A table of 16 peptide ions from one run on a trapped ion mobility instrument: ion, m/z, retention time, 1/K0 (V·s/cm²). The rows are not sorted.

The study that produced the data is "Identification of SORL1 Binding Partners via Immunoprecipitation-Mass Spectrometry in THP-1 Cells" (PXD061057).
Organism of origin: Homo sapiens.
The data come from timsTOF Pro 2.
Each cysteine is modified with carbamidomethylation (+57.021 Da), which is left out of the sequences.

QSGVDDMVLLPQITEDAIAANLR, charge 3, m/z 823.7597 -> 1/K0 1.013, RT 68.0 min
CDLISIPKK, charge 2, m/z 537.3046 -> 1/K0 0.845, RT 29.9 min
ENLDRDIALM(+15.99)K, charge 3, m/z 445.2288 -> 1/K0 0.695, RT 28.0 min
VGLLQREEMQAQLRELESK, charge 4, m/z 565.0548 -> 1/K0 0.823, RT 45.9 min
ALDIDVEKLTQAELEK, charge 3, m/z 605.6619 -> 1/K0 0.859, RT 54.9 min
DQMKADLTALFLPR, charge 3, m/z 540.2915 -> 1/K0 0.816, RT 61.1 min
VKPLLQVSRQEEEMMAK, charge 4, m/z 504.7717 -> 1/K0 0.824, RT 37.1 min
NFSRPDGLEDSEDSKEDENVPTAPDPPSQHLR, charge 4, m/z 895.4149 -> 1/K0 1.001, RT 36.4 min
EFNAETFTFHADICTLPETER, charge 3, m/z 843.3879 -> 1/K0 0.948, RT 57.2 min
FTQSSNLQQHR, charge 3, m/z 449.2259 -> 1/K0 0.738, RT 13.3 min
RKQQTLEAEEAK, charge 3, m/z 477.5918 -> 1/K0 0.782, RT 3.0 min
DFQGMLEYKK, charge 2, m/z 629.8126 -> 1/K0 0.913, RT 36.9 min
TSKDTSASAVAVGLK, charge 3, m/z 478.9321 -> 1/K0 0.805, RT 23.4 min
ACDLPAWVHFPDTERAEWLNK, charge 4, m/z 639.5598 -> 1/K0 0.906, RT 58.1 min
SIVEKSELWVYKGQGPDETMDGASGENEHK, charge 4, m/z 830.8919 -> 1/K0 1.041, RT 40.8 min
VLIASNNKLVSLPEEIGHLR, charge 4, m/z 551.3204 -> 1/K0 0.841, RT 53.2 min